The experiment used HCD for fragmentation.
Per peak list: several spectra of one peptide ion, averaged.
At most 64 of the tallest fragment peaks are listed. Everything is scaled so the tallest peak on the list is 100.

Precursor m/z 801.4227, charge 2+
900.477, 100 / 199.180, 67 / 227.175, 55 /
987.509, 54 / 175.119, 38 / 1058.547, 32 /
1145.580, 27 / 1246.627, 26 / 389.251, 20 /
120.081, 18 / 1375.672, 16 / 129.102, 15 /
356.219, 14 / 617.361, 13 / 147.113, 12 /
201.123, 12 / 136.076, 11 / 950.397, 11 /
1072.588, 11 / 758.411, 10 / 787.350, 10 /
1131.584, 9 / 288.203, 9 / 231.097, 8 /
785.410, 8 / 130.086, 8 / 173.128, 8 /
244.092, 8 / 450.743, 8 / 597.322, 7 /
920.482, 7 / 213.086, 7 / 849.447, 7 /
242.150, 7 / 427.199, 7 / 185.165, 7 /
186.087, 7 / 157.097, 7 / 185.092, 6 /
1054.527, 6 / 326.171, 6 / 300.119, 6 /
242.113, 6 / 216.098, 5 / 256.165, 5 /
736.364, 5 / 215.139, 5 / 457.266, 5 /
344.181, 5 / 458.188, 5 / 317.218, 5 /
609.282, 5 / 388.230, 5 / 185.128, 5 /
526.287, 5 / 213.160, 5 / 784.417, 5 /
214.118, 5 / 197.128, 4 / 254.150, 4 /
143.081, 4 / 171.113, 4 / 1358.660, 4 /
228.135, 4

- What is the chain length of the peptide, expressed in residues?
  The peptide has 15 residues.

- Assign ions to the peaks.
  - 157.097: internal-SP-CO
- 175.119: y1
- 185.092: internal-SP
- 199.180: a2
- 213.086: internal-ET-H2O
- 227.175: b2
- 231.097: internal-ET
- 242.113: internal-SPG
- 288.203: y2
- 326.171: internal-LET-H2O
- 344.181: internal-LET
- 356.219: b3
- 450.743: y8++
- 457.266: b4
- 526.287: b5-H2O
- 597.322: b6-H2O
- 617.361: y5
- 736.364: y14-NH3++
- 785.410: y7-H2O
- 900.477: y8
- 987.509: y9
- 1058.547: y10
- 1145.580: y11
- 1246.627: y12
- 1375.672: y13

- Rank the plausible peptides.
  {"LLETSASPGESEILR": 0.99}

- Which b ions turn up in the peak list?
  b2, b3 and b4.